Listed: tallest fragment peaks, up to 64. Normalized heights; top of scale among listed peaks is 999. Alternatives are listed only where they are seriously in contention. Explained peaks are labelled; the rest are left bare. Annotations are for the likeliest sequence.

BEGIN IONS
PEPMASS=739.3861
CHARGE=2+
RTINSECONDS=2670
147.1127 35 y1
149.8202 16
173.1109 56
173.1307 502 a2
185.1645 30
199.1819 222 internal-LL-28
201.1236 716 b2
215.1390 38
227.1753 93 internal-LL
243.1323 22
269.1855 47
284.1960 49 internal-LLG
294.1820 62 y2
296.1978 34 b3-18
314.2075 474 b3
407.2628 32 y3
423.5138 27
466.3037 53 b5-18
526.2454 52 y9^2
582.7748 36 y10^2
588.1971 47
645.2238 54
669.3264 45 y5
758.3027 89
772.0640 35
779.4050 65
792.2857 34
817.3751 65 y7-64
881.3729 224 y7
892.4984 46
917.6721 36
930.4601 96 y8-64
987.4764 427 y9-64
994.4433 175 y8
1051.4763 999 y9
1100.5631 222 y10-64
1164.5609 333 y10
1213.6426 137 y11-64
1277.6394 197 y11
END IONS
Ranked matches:
* TVLLGIDD[Dehydrated]M[Oxidation]DIFK, 45%
* TVLLGID[Dehydrated]DM[Oxidation]DIFK, 40%
Protein: Probable alpha,alpha-trehalose-phosphate synthase [UDP-forming] 7 (TPS7, Q9LMI0) | Position in protein: 333-345 | Observed mass: 1476.758 Da

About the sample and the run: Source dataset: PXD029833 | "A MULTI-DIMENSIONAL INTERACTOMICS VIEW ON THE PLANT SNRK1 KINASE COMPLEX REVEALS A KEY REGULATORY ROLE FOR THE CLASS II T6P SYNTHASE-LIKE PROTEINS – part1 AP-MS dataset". The sample analysed here came from Arabidopsis thaliana. Protease used: trypsin.